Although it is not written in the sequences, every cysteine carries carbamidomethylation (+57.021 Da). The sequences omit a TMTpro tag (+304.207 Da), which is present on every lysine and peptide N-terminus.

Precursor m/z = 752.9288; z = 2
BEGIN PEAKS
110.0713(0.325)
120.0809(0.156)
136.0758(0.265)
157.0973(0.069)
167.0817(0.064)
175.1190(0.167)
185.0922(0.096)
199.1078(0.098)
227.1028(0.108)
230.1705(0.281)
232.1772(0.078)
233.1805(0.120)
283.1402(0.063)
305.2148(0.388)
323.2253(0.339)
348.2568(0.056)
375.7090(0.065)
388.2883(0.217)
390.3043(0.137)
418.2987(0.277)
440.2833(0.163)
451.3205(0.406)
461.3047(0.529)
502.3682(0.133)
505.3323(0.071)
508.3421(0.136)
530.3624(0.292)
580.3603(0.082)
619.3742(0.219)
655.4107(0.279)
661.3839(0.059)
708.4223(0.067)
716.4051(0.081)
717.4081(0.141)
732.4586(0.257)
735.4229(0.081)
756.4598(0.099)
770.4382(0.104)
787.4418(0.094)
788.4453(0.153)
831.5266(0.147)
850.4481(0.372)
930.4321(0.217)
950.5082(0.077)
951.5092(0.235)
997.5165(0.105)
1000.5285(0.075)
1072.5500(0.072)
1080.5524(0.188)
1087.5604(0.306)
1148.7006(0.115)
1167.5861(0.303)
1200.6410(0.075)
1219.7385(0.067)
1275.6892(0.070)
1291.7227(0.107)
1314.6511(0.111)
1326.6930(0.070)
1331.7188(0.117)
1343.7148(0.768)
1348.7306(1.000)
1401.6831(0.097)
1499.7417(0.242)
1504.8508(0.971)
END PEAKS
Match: ISTEDFGK
Estimated confidence: 0.99
Modifications: only the fixed ones
Elemental formula: C55[13C]14H111N11[15N]4O21
Monoisotopic mass: 1503.8430 Da
Precursor mass error: +0.0 ppm
Intensity explained: 31%
Bonds covered: 6 of 7
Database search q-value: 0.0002
Stretches of unproven order: T3-E4
Marked peaks:
BEGIN PEAKS
110.0713(0.325) "?"
120.0809(0.156) "imm F"
136.0758(0.265) "?"
157.0973(0.069) "?"
167.0817(0.064) "?"
175.1190(0.167) "?"
185.0922(0.096) "?"
199.1078(0.098) "?"
227.1028(0.108) "?"
230.1705(0.281) "?"
232.1772(0.078) "?"
233.1805(0.120) "?"
283.1402(0.063) "?"
305.2148(0.388) "cleaved tag"
323.2253(0.339) "?"
348.2568(0.056) "?"
375.7090(0.065) "?"
388.2883(0.217) "?"
390.3043(0.137) "a(1)"
418.2987(0.277) "b(1)"
440.2833(0.163) "?"
451.3205(0.406) "y(1)"
461.3047(0.529) "?"
502.3682(0.133) "?"
505.3323(0.071) "b(2)"
508.3421(0.136) "y(2)"
530.3624(0.292) "?"
580.3603(0.082) "?"
619.3742(0.219) "?"
655.4107(0.279) "y(3)"
661.3839(0.059) "?"
708.4223(0.067) "?"
716.4051(0.081) "?"
717.4081(0.141) "b(4)-H2O"
732.4586(0.257) "?"
735.4229(0.081) "b(4)"
756.4598(0.099) "?"
770.4382(0.104) "y(4)"
787.4418(0.094) "?"
788.4453(0.153) "?"
831.5266(0.147) "?"
850.4481(0.372) "b(5)"
930.4321(0.217) "?"
950.5082(0.077) "?"
951.5092(0.235) "?"
997.5165(0.105) "b(6)"
1000.5285(0.075) "y(6)"
1072.5500(0.072) "?"
1080.5524(0.188) "?"
1087.5604(0.306) "y(7)"
1148.7006(0.115) "?"
1167.5861(0.303) "?"
1200.6410(0.075) "?"
1219.7385(0.067) "?"
1275.6892(0.070) "?"
1291.7227(0.107) "?"
1314.6511(0.111) "?"
1326.6930(0.070) "?"
1331.7188(0.117) "?"
1343.7148(0.768) "?"
1348.7306(1.000) "?"
1401.6831(0.097) "?"
1499.7417(0.242) "?"
1504.8508(0.971) "parent"
END PEAKS

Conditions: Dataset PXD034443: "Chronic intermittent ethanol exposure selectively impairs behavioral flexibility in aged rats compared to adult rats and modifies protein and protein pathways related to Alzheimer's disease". Species of origin: Rattus norvegicus. The sample: material: hippocampus; time: young adult (8 weeks old at start); tmt mix: ethanol gavage and water gavage rats; fraction: 3. Proteolytic enzyme: trypsin. The instrument in this experiment was Q Exactive HF.